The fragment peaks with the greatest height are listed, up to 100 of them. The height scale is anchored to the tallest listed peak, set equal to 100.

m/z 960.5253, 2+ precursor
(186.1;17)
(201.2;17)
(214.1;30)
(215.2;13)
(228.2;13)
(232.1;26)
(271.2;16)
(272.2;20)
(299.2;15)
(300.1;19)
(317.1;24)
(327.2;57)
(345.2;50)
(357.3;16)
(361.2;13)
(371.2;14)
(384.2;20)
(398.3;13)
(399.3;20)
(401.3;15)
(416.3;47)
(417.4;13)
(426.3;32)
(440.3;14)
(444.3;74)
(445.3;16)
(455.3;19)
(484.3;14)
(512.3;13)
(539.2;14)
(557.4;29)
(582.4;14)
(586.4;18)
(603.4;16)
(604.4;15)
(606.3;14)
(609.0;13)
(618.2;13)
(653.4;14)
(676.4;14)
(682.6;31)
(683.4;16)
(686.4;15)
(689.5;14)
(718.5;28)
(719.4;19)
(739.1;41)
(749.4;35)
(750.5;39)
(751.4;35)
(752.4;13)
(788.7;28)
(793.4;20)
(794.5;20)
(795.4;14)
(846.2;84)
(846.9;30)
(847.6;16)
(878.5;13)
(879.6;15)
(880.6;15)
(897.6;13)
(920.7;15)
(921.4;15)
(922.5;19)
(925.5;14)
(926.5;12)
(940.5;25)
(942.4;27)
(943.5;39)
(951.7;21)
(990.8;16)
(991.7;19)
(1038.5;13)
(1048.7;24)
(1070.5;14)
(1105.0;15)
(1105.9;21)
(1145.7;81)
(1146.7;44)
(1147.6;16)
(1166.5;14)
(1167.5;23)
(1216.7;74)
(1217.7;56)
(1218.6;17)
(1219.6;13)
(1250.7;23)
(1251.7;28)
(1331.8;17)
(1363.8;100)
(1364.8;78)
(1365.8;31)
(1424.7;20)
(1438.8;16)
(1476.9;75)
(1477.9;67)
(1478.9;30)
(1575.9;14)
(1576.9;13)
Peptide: SGSLVIFAGELKDQTGAVK
Confidence: secure
Close rivals: none
PTMs: none
Elemental formula: C85H142N22O28
Monoisotopic mass: 1919.0364 Da
Precursor error: -0.2 ppm
Matched intensity: 51%
Measured neutral mass: 1919.036 Da
Fragment annotation: y13 at 1363.8, y11 at 1145.7, y13 13C at 1364.8, y14 at 1476.9, y12 at 1216.7, b5 at 444.3, y14 13C at 1477.9, b4-H2O at 327.2, y12 13C at 1217.7, b4 at 345.2, a5 at 416.3, y11 13C at 1146.7, y14 2+ at 739.1, b10-H2O at 943.5, b5-H2O at 426.3, y13 2+ at 682.6, b3-H2O at 214.1, b6 at 557.4, y7 at 718.5, y15 2+ at 788.7, b3 at 232.1, y3 or a4 at 317.1, p-H2O 2+ at 951.7, y6-NH3 at 586.4, y4-NH3 at 357.3, b5 13C at 445.3, y6 at 603.4, b7-H2O at 686.4, y3-H2O at 299.2, y15 at 1575.9, a7 at 676.4, y15 13C at 1576.9, y12 2+ at 609.0, y2-H2O at 228.2

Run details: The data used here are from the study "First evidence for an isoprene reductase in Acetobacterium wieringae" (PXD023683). Experimental condition: organism: enrichment culture (Acetobacterium wieringae and Comamonas sp.); material: cells; medium: H2/bicarbonate minimal medium; treatment: no isoprene; time: 10 days. Peptides were produced with trypsin as the protease. The instrument was Orbitrap Fusion Lumos, and the fragmentation method was HCD. Fragment tolerance: 0.5 m/z.